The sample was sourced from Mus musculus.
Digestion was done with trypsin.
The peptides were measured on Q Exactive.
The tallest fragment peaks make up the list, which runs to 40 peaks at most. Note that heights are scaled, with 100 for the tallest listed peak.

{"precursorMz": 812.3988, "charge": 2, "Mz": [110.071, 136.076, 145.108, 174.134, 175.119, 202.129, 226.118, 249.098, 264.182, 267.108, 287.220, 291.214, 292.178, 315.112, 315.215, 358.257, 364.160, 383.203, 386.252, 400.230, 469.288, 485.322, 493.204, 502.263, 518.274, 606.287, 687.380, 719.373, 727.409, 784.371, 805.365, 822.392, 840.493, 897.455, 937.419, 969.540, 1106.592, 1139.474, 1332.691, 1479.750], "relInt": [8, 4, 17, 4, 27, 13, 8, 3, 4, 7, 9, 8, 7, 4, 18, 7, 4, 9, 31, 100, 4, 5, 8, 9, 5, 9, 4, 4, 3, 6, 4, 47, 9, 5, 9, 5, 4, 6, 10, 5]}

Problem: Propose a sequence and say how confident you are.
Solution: [+144.1021]-GLAVSDN[+0.9840]GPC[+57.0215]LGYR (0.99)

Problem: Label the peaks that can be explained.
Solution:
822.392,y7
386.252,b3
175.119,y1
315.215,b2
145.108,cleaved tag
202.129,b1
937.419,y8
287.220,a2
358.257,a3
1139.474,y10
485.322,b4
805.365,y7-NH3
136.076,immonium Y
174.134,a1
315.112,internal-GPC[+57.0215]
687.380,b6

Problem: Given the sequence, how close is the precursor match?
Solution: We calculate m/z 812.3995, so the error is -0.9 ppm.